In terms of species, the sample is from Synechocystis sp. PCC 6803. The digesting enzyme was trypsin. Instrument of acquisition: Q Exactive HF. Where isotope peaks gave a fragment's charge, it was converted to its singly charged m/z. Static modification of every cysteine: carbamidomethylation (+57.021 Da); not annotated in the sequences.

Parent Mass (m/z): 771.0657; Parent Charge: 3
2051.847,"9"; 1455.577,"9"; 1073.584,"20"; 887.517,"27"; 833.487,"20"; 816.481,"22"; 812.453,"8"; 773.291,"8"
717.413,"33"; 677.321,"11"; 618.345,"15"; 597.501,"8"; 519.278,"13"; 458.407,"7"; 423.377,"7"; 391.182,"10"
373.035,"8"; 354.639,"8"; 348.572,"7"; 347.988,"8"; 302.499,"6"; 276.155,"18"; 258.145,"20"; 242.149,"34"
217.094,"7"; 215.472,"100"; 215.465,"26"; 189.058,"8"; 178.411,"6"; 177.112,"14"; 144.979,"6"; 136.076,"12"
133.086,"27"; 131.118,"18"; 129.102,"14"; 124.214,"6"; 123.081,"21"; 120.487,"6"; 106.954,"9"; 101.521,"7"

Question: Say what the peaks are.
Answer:
  276.155 y2
  391.182 y3
  519.278 y4
  618.345 y5
  717.413 y6
  816.481 y7
  887.517 y8
  1073.584 y10
  242.149 b2
  833.487 b7
  677.321 b11++
  129.102 y1-H2O
  258.145 y2-H2O

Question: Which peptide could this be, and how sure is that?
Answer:
- LQVEHLIEM(ox)EDAAVVVKDEK - confident, 99%

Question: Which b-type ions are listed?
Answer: b2, b7 and b11.